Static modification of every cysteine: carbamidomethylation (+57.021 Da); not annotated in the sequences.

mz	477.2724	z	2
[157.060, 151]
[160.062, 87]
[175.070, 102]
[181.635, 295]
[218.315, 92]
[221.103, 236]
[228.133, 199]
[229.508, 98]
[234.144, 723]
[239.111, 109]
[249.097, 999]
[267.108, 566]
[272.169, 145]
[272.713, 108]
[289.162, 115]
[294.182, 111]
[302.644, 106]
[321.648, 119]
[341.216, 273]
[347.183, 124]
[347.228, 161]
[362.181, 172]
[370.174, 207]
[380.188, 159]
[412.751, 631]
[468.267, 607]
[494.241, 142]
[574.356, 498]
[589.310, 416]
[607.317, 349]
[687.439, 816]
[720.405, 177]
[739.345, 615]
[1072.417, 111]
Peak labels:
234.144	y2
347.228	y3
574.356	y5
687.439	y6
412.751	y7^2
267.108	b2
380.188	b3
494.241	b4
607.317	b5
720.405	b6
249.097	b2-H2O
362.181	b3-H2O
589.310	b5-H2O
239.111	a2
468.267	precursor-H2O^2
228.133	int(IN)
341.216	int(INL)
Match: EHINLLSK [firm, 99%]
Modified residues: none
Chemical formula: C42H72N12O13
Calculated monoisotopic mass: 952.5342 Da
Precursor error: -4.1 ppm
Intensity explained: 71%
Protein's organism: Saccharomyces cerevisiae
Observed mass: 952.530 Da

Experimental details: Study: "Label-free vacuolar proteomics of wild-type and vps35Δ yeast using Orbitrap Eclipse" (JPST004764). The sample was prepared from Saccharomyces cerevisiae. Sample conditions: strain: BY4741; material: isolated vacuoles; genotype: vps35 deletion; time: stationary phase. Digestion: trypsin. Instrument: Orbitrap Eclipse, HCD.